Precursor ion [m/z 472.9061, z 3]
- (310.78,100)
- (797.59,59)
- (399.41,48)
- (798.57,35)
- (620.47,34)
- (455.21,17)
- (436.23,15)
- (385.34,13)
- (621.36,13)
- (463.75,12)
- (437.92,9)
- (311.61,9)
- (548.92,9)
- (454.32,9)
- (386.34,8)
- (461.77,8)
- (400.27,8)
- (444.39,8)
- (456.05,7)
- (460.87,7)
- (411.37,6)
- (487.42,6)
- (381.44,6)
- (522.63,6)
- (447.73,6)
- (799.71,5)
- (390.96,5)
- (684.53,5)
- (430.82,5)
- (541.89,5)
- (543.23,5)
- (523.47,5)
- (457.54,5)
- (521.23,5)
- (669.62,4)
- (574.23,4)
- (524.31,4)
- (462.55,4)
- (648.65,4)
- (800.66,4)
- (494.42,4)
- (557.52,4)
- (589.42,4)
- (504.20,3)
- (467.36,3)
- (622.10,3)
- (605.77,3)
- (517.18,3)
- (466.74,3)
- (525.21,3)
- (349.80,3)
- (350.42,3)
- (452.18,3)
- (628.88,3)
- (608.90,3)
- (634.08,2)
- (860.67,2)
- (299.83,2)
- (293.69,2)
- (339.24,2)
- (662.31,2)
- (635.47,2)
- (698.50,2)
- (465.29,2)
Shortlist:
- GNHFDLIPFGSGR 80%
Precursor neutral mass: 1415.696 Da
Interpreted peaks: 310.78 [y6^2]; 399.41 [b7^2]; 454.32 [y12^3]; 620.47 [y6]; 621.36 [y6 M+1]; 684.53 [b6]; 797.59 [b7]; 798.57 [b7 M+1]

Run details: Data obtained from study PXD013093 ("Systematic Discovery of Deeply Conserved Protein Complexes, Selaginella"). Taxonomy: Selaginella moellendorffii. Experimental condition: run type: fraction series; material: green tissue; extract: native protein extract, size exclusion chromatography; fraction: SEC fraction 03. Cleavage enzyme: trypsin. Acquisition was done on Orbitrap Fusion Lumos. Low-resolution MS/MS; allow 0.5 m/z on fragment masses.